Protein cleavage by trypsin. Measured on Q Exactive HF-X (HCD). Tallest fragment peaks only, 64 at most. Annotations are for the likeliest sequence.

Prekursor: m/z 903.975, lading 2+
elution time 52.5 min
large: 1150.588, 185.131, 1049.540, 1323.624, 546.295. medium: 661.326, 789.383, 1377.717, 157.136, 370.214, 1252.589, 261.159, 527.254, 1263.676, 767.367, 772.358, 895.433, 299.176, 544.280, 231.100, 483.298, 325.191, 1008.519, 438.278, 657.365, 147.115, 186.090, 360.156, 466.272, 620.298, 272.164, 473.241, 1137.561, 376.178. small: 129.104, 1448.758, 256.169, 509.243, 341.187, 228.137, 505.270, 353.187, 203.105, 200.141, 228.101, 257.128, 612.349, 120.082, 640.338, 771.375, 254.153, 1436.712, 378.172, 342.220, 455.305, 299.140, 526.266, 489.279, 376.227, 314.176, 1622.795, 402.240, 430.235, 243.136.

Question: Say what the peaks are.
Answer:
147.12 y1
261.16 y2
546.30 y5
661.33 y6
789.38 y7
1049.54 y9
1150.59 y10
1263.68 y11
1377.72 y12
1448.76 y13
185.13 b2
272.16 b3
430.24 b5
544.28 b6
657.37 b7
129.10 y1-H2O
771.38 y7-H2O
772.36 y7-NH3
254.15 b3-H2O
341.19 b4-H2O
526.27 b6-H2O
527.25 b6-NH3
640.34 b7-NH3
157.14 a2
402.24 a5
186.09 internal-AN
200.14 internal-NI-CO
228.14 internal-NI
299.18 internal-ANI
360.16 internal-SSAN
120.08 immonium F

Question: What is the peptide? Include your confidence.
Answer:
#1 LASSANITFIQDGLDNK	confident